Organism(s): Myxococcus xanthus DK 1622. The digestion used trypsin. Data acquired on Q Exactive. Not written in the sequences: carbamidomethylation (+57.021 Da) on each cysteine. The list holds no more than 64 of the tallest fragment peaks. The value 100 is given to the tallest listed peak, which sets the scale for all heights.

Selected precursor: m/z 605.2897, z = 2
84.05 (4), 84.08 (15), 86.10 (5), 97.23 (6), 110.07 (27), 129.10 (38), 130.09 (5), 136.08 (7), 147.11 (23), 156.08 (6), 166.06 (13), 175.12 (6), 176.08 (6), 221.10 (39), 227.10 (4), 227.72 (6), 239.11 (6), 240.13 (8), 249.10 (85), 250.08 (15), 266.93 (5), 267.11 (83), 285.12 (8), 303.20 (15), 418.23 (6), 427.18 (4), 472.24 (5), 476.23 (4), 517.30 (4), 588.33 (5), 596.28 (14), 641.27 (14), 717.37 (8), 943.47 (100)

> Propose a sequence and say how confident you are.
EHPEEAVDGVK (99%)

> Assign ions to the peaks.
147.11 y1, 303.20 y3, 418.23 y4, 517.30 y5, 588.33 y6, 943.47 y9, 472.24 y9^2+, 267.11 b2, 129.10 y1-H2O, 130.09 y1-NH3, 249.10 b2-H2O, 239.11 a2, 596.28 precursor-H2O^2+, 227.10 int PE, 84.05 imm. E-H2O, 84.08 imm. K-NH3, 110.07 imm. H

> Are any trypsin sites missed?
No missed cleavages.

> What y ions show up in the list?
y1, y3, y4, y5, y6 and y9.

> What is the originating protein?
Proton/peptide symporter family protein (MXAN_2608, Q1D946), residues 243 to 253.

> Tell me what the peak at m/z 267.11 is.
Ion: b2. m/z: 267.11. Corresponds to the first 2 residues (EH), charge 1+.